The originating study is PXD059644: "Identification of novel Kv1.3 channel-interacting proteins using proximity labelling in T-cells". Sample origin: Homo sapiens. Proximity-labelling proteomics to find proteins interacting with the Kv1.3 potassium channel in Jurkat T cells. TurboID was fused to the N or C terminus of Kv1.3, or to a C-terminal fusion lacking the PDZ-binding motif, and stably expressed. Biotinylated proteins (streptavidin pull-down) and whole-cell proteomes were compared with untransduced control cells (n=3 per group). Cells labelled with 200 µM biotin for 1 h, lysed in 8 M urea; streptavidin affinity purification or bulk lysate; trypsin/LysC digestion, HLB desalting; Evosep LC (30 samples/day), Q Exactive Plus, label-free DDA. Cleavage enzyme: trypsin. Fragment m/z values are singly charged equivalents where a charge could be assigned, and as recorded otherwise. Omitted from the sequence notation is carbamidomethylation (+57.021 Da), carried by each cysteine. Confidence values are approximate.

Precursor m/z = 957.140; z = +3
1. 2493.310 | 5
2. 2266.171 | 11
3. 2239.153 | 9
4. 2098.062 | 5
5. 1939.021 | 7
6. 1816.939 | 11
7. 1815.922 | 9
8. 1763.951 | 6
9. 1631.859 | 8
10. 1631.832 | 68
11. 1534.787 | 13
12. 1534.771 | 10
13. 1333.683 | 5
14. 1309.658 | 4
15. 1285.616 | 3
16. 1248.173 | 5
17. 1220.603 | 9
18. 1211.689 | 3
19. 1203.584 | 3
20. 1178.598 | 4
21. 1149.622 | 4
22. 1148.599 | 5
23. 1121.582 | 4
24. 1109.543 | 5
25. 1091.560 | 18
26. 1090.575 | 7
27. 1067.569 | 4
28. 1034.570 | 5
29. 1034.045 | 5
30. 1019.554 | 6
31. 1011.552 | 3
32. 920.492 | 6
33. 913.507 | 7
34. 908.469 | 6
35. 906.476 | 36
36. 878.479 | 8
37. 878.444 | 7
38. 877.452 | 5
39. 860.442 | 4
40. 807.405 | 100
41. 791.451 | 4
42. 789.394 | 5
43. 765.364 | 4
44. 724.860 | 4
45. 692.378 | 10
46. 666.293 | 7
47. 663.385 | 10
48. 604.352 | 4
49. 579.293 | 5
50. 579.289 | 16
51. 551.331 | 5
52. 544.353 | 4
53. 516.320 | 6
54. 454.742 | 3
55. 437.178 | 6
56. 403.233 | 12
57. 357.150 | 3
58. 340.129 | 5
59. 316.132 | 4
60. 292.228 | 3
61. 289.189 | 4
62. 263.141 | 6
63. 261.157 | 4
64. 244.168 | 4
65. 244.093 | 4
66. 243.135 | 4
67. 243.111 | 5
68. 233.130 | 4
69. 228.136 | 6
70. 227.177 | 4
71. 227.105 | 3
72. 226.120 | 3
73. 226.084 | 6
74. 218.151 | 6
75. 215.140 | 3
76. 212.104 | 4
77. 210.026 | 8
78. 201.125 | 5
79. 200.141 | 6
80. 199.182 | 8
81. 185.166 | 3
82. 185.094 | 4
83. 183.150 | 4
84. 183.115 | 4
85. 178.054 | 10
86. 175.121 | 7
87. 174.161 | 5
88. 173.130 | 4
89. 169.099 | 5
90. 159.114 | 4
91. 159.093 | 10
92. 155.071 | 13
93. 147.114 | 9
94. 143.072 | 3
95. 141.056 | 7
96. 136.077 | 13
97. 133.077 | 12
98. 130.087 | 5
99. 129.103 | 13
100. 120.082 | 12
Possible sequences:
1. QNNPLTSGLEPSPPQCDYIRPSLTGK (highly likely, 90%)
PTMs: only the fixed ones
Theoretical neutral mass: 2868.4076 Da
From protein: SH2/SH3 adapter protein NCK1 (NCK1, P16333)
Position in protein: 251-276
Protein's organism: Homo sapiens
Cleavage: one end was not made by the enzyme
Fragment matches:
ion	m/z
y14-H2O++	807.405
y14	1631.832
y1-H2O	129.103
Y immonium	136.077
y16 isotope	1816.939
y13	1534.771
b12-H2O	1220.603
y16	1815.922
y1	147.114
b2-NH3	226.084
y16++	908.469
b4-NH3	437.178
y4-NH3++	201.125
y19-NH3	2098.062
y1-NH3	130.087
b2	243.111
b3-NH3	340.129
y10	1149.622
y11	1309.658
b3	357.150